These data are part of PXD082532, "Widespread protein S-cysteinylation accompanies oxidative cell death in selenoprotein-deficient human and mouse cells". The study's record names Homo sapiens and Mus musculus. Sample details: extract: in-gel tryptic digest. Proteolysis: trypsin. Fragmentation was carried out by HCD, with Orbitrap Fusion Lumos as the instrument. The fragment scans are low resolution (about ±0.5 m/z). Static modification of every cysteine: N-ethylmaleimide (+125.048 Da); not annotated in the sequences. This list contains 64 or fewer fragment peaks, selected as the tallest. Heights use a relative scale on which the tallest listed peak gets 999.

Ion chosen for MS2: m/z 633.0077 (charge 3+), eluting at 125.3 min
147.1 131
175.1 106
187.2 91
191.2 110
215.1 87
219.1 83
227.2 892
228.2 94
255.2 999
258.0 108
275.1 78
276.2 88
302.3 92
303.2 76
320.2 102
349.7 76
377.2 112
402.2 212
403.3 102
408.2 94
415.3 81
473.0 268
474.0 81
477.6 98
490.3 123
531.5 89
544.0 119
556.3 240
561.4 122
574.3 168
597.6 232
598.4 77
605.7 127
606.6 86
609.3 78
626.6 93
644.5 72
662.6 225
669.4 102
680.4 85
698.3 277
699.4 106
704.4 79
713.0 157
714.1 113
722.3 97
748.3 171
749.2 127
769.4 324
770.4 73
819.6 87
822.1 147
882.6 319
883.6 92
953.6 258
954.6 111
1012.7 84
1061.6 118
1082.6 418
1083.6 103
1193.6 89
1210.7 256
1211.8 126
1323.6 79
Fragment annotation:
147.1: y1
276.2: y2
377.2: y3
490.3: y4
561.4: y5
698.3: y6
349.7: y6²⁺
769.4: y7
882.6: y8
953.6: y9
477.6: y9²⁺
1082.6: y10
1210.7: y11
1323.6: y12
662.6: y12²⁺
713.0: y13²⁺
748.3: y14²⁺
822.1: y15²⁺
255.2: b2
402.2: b3
574.3: b5
473.0: b8²⁺
680.4: y6-H2O
227.2: a2
699.4: y6 13C
770.4: y7 13C
883.6: y8 13C
954.6: y9 13C
1083.6: y10 13C
1211.8: y11 13C
Suggested sequence: (+26)-VEFATLQEALAHALTEK (probable)
Modified residues: an acetaldehyde adduct on the N-terminus | Cleavages seen: 15 of 16 | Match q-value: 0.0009 | Protein's organism: Homo sapiens | Observed mass: 1896.001 Da | Order not fixed by the main ion series: V1-E2